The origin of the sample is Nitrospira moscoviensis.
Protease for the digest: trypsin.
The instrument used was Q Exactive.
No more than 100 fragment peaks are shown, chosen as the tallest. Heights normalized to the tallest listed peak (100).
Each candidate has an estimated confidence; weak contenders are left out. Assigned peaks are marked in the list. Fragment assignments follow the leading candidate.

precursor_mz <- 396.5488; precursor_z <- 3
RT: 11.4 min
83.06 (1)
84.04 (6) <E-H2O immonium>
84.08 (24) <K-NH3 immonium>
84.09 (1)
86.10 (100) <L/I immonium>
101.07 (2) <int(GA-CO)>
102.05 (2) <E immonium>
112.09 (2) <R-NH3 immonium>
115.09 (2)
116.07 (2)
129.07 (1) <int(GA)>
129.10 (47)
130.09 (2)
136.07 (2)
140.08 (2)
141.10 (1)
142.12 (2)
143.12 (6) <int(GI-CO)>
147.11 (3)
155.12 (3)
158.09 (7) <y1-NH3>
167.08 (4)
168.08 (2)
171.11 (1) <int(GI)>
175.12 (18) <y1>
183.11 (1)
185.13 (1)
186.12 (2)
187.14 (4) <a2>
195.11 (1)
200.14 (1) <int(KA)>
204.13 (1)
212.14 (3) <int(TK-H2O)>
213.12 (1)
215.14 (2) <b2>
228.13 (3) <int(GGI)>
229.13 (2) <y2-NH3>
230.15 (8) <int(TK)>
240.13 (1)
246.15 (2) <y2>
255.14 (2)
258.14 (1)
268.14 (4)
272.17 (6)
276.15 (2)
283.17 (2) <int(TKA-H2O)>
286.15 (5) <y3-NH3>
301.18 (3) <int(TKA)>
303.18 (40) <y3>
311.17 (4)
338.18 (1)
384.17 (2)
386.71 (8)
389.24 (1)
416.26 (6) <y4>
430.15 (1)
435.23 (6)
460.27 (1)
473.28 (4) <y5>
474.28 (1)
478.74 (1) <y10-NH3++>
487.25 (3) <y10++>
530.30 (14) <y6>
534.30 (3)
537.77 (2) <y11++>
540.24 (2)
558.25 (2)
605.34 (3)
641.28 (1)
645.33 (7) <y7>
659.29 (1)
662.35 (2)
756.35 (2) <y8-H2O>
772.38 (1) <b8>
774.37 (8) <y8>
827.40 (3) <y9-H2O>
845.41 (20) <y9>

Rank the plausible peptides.
ITKAEDGGIGAR
Conf.: confident, 99%

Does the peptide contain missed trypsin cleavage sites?
1 (after K3).